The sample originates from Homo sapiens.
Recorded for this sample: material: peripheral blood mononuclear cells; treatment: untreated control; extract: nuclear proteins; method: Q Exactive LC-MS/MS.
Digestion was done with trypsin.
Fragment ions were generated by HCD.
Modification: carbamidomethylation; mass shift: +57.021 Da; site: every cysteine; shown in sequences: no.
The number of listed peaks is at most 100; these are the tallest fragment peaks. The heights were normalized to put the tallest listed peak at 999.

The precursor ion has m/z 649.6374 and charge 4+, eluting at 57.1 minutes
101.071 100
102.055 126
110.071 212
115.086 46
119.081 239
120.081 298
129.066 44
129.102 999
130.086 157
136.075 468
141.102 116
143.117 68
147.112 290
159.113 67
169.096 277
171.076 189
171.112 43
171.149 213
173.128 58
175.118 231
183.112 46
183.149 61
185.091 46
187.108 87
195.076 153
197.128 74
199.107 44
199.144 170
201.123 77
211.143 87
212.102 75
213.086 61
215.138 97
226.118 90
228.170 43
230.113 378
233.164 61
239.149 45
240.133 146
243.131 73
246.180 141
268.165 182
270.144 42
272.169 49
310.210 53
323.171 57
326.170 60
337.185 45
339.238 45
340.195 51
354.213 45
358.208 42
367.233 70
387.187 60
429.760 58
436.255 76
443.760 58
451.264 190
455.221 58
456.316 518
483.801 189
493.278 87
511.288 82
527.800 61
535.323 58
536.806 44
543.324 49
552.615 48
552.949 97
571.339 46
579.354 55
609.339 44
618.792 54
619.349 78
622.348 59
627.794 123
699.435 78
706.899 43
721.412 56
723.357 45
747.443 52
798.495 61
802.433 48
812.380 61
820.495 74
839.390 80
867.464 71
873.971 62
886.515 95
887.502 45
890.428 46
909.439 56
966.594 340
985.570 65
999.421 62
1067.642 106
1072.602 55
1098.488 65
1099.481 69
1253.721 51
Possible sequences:
- TQKPPQKPAPAVVSVTPAVKDPLVK, 0.90
Calculated monoisotopic mass: 2594.5160 Da; Precursor error: +1.7 ppm; Precursor neutral mass: 2594.520 Da; Order not shown by the fragments: T1-Q2, P4-V15, P17-V19, P22-L23
Peak annotations: 147.11 is y1, 246.18 is y2, 456.32 is y4, 571.34 is y5, 699.44 is y6, 966.59 is y9, 483.80 is y9^2+, 1067.64 is y10, 230.11 is b2, 358.21 is b3, 129.10 is y1-18, 130.09 is y1-17, 228.17 is y2-18, 212.10 is b2-18, 213.09 is b2-17, 340.20 is b3-18, 887.50 is b8-18, 706.90 is b14-17^2+, 240.13 is int(APA), 268.17 is int(PAV), 270.14 is int(TPA), 310.21 is int(PLV), 323.17 is int(PPQ), 326.17 is int(DPL), 337.19 is int(PAPA), 354.21 is int(QKP), 367.23 is int(PAVV), 436.26 is int(PAPAV), 451.26 is int(QKPP), 511.29 is int(PAVKD), 535.32 is int(PAPAVV), 619.35 is int(PPQKPA), 101.07 is imm. Q